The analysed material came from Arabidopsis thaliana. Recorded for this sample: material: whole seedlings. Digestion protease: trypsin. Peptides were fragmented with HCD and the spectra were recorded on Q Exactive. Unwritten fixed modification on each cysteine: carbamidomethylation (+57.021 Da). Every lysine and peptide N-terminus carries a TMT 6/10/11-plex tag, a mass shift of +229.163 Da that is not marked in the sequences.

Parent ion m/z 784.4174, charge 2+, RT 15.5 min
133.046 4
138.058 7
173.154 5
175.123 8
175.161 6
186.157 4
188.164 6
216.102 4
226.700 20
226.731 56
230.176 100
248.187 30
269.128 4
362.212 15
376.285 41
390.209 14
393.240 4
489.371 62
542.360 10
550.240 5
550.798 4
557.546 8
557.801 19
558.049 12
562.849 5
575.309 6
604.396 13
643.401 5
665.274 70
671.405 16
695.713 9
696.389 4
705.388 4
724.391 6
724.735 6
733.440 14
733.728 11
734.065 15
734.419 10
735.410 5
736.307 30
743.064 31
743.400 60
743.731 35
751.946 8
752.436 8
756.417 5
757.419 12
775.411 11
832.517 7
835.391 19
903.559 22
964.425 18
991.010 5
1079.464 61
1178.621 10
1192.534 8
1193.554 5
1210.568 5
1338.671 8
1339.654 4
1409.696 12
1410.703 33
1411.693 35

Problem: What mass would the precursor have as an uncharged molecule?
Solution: 1566.820 Da, where the mass equals 2 times (m/z − 1.00728).

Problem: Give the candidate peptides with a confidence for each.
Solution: CCDAVEDIK
Match probability: 0.99

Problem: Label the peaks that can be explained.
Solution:
133.05 immonium C(cam)
230.18 intact tag
362.21 a1
376.29 y1
390.21 b1
489.37 y2
550.24 b2
604.40 y3
665.27 b3
733.44 y4
736.31 b4
775.41 parent-18(2+)
832.52 y5
835.39 b5
903.56 y6
964.43 b6
1079.46 b7
1178.62 y8
1192.53 b8
1193.55 b8+i

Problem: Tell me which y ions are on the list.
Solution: y1, y2, y3, y4, y5, y6 and y8.

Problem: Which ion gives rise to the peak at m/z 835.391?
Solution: At m/z 835.391 the ion is b5, which denotes the first 5 residues (CCDAV), charge 1+.

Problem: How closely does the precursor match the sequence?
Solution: m/z (calc) = 784.3967; error = +26.4 ppm.